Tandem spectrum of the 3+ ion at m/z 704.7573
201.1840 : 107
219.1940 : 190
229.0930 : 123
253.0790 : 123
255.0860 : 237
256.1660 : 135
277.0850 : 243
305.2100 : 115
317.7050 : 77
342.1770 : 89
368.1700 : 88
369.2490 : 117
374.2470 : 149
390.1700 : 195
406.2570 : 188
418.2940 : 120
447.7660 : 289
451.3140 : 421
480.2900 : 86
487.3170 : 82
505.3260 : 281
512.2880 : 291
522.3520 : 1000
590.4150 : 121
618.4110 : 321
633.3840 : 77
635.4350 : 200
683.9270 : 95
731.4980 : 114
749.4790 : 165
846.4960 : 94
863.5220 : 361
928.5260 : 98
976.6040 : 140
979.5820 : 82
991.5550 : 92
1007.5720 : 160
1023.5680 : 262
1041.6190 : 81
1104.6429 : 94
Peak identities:
m/z 451.3140: y1 +K[iTRAQ8plex]
m/z 522.3520: y2 +A
m/z 635.4350: y3 +I
m/z 749.4790: y4 +N
m/z 863.5220: y5 +N
m/z 976.6040: y6 +I
m/z 406.2570: b1 +[iTRAQ8plex]-T
m/z 505.3260: b2 +V
m/z 618.4110: b3 +L
m/z 731.4980: b4 +I
m/z 1023.5680: b6 +M[Dioxidation]E
m/z 846.4960: y5-NH3
m/z 480.2900: y6-NH3^2+
m/z 487.3170: b2-H2O
m/z 590.4150: a3
m/z 229.0930: NN internal
m/z 342.1770: INN internal
m/z 305.2100: whole tag
Candidate: [iTRAQ8plex]-TVLIM[Dioxidation]ELINNIAK[iTRAQ8plex]
Certainty: strong
Mods: an iTRAQ 8-plex tag on the N-terminus, dioxidation on M5 and an iTRAQ 8-plex tag on K13; Elemental formula: C80[13C]14H166N22[15N]2O27S; Monoisotopic mass: 2111.2485 Da; Explained intensity: 57%; Bond coverage: 11 of 12; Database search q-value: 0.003; Taxon: Phaeodactylum tricornutum; Precursor neutral mass: 2111.250 Da; Order taken from the database: M5-E6

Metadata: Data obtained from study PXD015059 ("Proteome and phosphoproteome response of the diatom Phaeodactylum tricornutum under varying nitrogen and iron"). Organism: Phaeodactylum tricornutum. Recorded for this sample: material: cells. The sample was digested using trypsin. The instrument in this experiment was LTQ Orbitrap Velos.